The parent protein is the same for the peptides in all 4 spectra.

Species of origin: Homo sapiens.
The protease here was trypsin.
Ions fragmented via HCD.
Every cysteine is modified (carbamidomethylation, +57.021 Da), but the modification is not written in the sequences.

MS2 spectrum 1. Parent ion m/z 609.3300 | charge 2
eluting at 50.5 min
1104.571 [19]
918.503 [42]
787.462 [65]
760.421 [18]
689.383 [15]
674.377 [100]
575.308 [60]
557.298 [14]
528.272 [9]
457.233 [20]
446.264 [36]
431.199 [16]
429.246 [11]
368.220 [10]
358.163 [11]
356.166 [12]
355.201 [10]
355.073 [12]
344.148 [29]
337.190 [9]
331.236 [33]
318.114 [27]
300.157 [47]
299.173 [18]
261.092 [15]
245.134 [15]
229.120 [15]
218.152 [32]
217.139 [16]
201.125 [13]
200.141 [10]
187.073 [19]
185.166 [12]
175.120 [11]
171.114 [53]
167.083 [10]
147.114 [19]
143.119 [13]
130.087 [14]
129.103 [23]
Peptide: LGQ(deam)MLVEDIAK
P(correct): 99%
Identified fragments:
129.103  y1-H2O
130.087  y1-NH3
143.119  a2
147.114  y1
171.114  b2
187.073  internal-GQ(deam)
200.141  y2-H2O
201.125  y2-NH3
217.139  internal-ML-CO
218.152  y2
229.120  internal-VE
245.134  internal-ML
261.092  internal-Q(deam)M
300.157  b3
318.114  internal-GQ(deam)M
331.236  y3
344.148  internal-VED
358.163  internal-EDI
431.199  b4
446.264  y4
457.233  internal-LVED
557.298  y5-H2O
575.308  y5
674.377  y6
787.462  y7
918.503  y8
1104.571  y10

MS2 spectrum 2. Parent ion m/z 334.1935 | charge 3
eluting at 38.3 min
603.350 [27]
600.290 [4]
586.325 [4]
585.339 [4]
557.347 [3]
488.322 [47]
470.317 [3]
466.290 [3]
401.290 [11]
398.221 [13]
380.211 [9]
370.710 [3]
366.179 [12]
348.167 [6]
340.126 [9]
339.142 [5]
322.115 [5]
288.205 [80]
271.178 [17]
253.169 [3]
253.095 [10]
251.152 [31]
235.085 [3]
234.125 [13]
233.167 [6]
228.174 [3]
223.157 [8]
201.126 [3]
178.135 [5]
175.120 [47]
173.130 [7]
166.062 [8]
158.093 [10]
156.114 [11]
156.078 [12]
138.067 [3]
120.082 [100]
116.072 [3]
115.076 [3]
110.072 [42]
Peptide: FLHN(deam)SILR
P(correct): 99%
Identified fragments:
110.072  immonium H
120.082  immonium F
158.093  y1-NH3
173.130  internal-SI-CO
175.120  y1
201.126  internal-SI
223.157  internal-LH-CO
233.167  a2
251.152  internal-LH
253.095  internal-HN(deam)
271.178  y2-NH3
288.205  y2
322.115  internal-HN(deam)S-H2O
340.126  internal-HN(deam)S
366.179  internal-LHN(deam)
370.710  y6²⁺
380.211  b3-H2O
398.221  b3
401.290  y3
470.317  y4-H2O
488.322  y4
585.339  y5-H2O
586.325  y5-NH3
603.350  y5

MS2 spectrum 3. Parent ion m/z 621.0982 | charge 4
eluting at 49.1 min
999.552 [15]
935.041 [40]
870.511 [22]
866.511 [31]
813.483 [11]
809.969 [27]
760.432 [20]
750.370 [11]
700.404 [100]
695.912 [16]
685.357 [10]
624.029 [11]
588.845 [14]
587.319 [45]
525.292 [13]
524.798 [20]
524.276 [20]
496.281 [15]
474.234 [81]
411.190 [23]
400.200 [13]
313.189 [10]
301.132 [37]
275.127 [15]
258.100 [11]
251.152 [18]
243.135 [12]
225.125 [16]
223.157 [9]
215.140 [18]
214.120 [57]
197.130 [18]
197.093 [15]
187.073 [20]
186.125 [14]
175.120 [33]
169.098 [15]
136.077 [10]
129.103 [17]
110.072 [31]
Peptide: VNVYHHLVETLKFAKGQRWR
P(correct): 99%
Identified fragments:
110.072  immonium H
136.077  immonium Y
175.120  y1
186.125  a2
197.093  b2-NH3
214.120  b2
313.189  b3
400.200  internal-VYH
524.798  y8²⁺
588.845  y9²⁺
685.357  y5-NH3
695.912  y11²⁺
750.370  b6
760.432  y12²⁺
809.969  y13²⁺
866.511  y14²⁺
935.041  y15²⁺

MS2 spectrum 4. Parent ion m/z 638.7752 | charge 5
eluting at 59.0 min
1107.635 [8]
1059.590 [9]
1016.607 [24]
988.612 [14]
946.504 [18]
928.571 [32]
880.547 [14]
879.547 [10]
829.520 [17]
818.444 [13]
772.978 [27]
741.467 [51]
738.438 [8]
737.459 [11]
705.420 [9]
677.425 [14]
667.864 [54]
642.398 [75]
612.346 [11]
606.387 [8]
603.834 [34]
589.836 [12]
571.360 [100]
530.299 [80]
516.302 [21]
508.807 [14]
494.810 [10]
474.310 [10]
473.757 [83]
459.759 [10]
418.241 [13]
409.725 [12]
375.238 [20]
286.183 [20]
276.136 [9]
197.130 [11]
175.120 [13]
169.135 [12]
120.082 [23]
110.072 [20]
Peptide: HGRLPWAQLFQPTIALLRGGHVVAPVLSR
P(correct): 99%
Identified fragments:
110.072  immonium H
120.082  immonium F
169.135  internal-PV-CO
175.120  y1
197.130  internal-PV
276.136  internal-FQ
286.183  y5²⁺
375.238  y3
409.725  b7²⁺
473.757  b8²⁺
474.310  y4
508.807  y10-H2O²⁺
530.299  b9²⁺
571.360  y5
603.834  b10²⁺
642.398  y6
667.864  b11²⁺
737.459  y14²⁺
741.467  y7
772.978  y15²⁺
818.444  b7
829.520  y16²⁺
928.571  y18²⁺
946.504  b8
1016.607  y10-H2O
1059.590  b9

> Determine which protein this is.
Glutathione hydrolase 5 proenzyme (GGT5, P36269).

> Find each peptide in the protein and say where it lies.
HGRLPWAQLFQPTIALLRGGHVVAPVLSR (154-182), FLHNSILR (183-190), LGQMLVEDIAK (240-250), VNVYHHLVETLKFAKGQRWR (316-335).

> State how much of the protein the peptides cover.
68 of 586 residues, which is 12%.